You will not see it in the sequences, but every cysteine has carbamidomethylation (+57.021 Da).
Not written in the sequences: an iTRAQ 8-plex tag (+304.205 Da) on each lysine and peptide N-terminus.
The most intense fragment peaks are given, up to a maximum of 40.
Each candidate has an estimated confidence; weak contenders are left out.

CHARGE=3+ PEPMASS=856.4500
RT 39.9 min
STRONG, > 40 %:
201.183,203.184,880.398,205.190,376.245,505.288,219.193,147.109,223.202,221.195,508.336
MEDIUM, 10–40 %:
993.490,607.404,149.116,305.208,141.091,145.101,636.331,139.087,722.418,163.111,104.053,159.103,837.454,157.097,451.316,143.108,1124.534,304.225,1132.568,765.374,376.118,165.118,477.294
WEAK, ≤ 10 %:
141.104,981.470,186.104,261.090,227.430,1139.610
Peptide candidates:
1) AEMEDLMSSKDDVGK, 99%
Molecular formula: C87[13C]21H183N26[15N]3O37S2; Monoisotopic mass: 2566.3387 Da; Error: -4.1 ppm; Share of listed intensity explained: 39%; Neutral mass: 2566.328 Da
Matched peaks:
* 104.053 = M immonium
* 376.118 = MED internal
* 376.245 = b1
* 451.316 = y1
* 477.294 = a2
* 505.288 = b2
* 508.336 = y2
* 607.404 = y3
* 636.331 = b3
* 722.418 = y8^2
* 765.374 = b4
* 837.454 = y5
* 880.398 = b5
* 993.490 = b6
* 1124.534 = b7

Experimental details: Organism: Capra hircus. The sample: strain: Anhui white goat; material: ovary; itraq mix: prepubertal and pubertal ovaries. The protein sample was treated with trypsin for digestion. These spectra were measured on Q Exactive HF.